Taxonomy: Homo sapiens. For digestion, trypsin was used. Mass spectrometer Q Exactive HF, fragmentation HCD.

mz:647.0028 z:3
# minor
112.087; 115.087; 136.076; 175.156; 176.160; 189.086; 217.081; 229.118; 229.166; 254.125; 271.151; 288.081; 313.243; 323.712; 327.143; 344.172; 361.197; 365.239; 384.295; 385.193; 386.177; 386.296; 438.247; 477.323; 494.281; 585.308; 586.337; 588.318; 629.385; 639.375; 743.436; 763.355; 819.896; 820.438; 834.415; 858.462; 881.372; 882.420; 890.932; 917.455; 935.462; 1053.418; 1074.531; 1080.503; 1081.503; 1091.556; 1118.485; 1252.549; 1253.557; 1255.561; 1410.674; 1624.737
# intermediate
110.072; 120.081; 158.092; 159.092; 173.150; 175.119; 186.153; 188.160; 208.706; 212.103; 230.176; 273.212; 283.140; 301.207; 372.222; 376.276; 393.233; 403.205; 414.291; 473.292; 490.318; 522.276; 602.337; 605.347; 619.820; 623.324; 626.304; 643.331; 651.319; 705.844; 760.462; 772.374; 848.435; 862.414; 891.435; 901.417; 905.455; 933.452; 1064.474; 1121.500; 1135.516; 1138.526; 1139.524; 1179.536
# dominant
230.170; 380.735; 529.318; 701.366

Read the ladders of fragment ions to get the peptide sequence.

With a charge of 3+, the precursor at m/z 647.0028 amounts to 1937.987 Da as a neutral molecule.

y ladder, starting at 19.018 for water plus a proton, read from the C-terminus:
y1 376.276: +357.258 = K(+229.16)
y2 490.318: +114.042 = N
y4 760.462: +270.144 = maybe N + R; order not shown
y? 1091.556: +331.094 = a stretch of undetermined residues
y? 1410.674: +319.118 = a stretch of undetermined residues
Beyond the last y ion, up to the whole peptide (MH+): 528.32 = maybe L/I + W, after taking off the terminal +229.16; order not shown

b series from the N-terminal end, starting value H+ (1.007):
b1 301.207: +300.200 = A with the terminal +229.16
b2 414.291: +113.084 = L/I
b3 529.318: +115.027 = D
b4 586.337: +57.019 = G
b5 701.366: +115.029 = D
b6 848.435: +147.069 = F
b7 935.462: +87.027 = S
b9 1179.536: +244.074 = maybe D + E, or M(+15.99) + P; order not shown

What the steps support is [+229.1629]-ALDGDFS[244.074 Da][270.144 Da]NK[+229.1629]; they leave the rest open. Leu and Ile weigh the same, so both are written L.

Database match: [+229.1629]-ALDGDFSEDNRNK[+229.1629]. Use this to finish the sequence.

244.074: ED, 244.070 by calculation
270.144: NR, 270.144 by calculation
Its calculated mass is 1937.985 Da, and the precursor gives 1937.987.

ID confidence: 99%
What each peak is: 376.28 y1 +K[+229.1629], 490.32 y2 +N, 323.71 y3 2+ +R, 760.46 y4 +N, 380.74 y4 2+, 438.25 y5 2+ +D, 1091.56 y7 +SE, 619.82 y8 2+ +F, 1410.67 y10 +GD, 705.84 y10 2+, 763.36 y11 2+ +D, 819.90 y12 2+ +L, 301.21 b1 +[+229.1629]-A, 414.29 b2 +L, 529.32 b3 +D, 586.34 b4 +G, 701.37 b5 +D, 848.44 b6 +F, 935.46 b7 +S, 1179.54 b9 +ED, 473.29 y2-NH3, 743.44 y4-NH3, 372.22 y4-NH3 2+, 858.46 y5-NH3, 1074.53 y7-NH3, 917.46 b7-H2O, 273.21 a1, 386.30 a2, 820.44 a6, 189.09 int(SE-CO), 217.08 int(SE), 229.12 int(LD), 271.15 int(NR), 288.08 int(DGD), 385.19 int(NRN), 386.18 int(DNR), 112.09 R-NH3 immonium, 120.08 F immonium, 230.17 tag ion